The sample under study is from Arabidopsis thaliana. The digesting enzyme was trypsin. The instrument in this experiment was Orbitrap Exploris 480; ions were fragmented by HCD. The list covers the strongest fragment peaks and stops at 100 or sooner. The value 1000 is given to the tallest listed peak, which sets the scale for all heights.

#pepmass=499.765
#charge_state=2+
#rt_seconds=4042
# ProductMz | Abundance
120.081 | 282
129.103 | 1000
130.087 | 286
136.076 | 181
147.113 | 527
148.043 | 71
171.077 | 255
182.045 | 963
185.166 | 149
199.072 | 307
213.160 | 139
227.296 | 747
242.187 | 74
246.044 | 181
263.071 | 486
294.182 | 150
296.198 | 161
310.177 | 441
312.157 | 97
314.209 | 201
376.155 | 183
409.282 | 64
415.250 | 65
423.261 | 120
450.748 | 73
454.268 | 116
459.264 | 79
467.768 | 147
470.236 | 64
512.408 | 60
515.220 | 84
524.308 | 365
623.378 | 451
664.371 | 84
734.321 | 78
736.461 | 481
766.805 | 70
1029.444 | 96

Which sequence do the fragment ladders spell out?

Neutral precursor mass: 997.515 Da, from m/z 499.765 at charge 2+.

y ions, from the C-terminus, starting at water plus a proton (19.018):
y1 147.113: +128.095 = K
y2 310.177: +163.064 = Y
y3 423.261: +113.084 = L/I
y4 524.308: +101.047 = T
y5 623.378: +99.070 = V
y6 736.461: +113.083 = L/I
What remains between the final y ion and the whole peptide (MH+)? 262.06 = a gap (could be C(+45.99) + L/I, or D + M(+15.99), or M + M, in either order)

b-ion ladder, read starting at the N-terminus, from a single proton (1.007):
b2 263.071: +262.064 = a gap (could be C(+45.99) + L/I, or D + M(+15.99), or M + M, in either order)
b3 376.155: +113.084 = L/I

That gives [gap 262.064]LVTLYK; these steps do not settle the rest. L stands for leucine or isoleucine, which have the same mass.

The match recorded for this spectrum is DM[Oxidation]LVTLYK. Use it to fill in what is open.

Gap 262.064 -> DM[Oxidation] (262.062)
Its calculated mass is 997.515 Da, and the precursor gives 997.515.

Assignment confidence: 0.99
Peak annotations:
y1-H2O: 129.103
y1-NH3: 130.087
Imm-Y: 136.076
y1: 147.113
b2-CH4SO: 199.072
b2: 263.071
LVT-H2O internal: 296.198
y2: 310.177
b3-CH4SO: 312.157
LVT internal: 314.209
b3: 376.155
y3: 423.261
parent-CH4SO²⁺: 467.768
y4: 524.308
y5: 623.378
y6: 736.461